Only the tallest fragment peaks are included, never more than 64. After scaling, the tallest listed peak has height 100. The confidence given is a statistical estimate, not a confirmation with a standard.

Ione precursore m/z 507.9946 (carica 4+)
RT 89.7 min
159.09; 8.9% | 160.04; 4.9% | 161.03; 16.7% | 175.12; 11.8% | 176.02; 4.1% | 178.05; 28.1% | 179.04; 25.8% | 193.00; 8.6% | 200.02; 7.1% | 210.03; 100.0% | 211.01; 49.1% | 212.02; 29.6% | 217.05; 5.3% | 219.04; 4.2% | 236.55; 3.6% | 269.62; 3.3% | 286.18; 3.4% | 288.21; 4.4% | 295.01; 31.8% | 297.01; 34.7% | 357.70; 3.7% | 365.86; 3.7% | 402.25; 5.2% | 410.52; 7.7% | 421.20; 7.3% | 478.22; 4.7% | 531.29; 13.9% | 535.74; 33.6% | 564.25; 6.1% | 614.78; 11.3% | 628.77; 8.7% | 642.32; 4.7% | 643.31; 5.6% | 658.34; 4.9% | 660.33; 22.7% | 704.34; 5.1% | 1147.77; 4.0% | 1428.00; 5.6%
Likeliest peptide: MRSETVHNDWIEENLR - near certain
Formula: C85H133N27O29S
Calculated mass: 2027.9483 Da
Precursor error: +0.5 ppm
Intensity explained: 25%
Bonds covered: 10 of 15
Measured neutral mass: 2027.949 Da
Stretches of unproven order: M1-V6
Matched peaks:
159.09: immonium W
175.12: y1
288.21: y2
402.25: y3
421.20: b7++
478.22: b8++
531.29: y4
535.74: b9++
628.77: b10++
642.32: y5-H2O
643.31: y5-NH3
660.33: y5
704.34: b6

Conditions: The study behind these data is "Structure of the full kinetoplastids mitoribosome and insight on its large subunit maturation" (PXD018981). The study's record names Leishmania tarentolae and Trypanosoma cruzi cruzi. Protease for the digest: trypsin. Acquired on Q Exactive.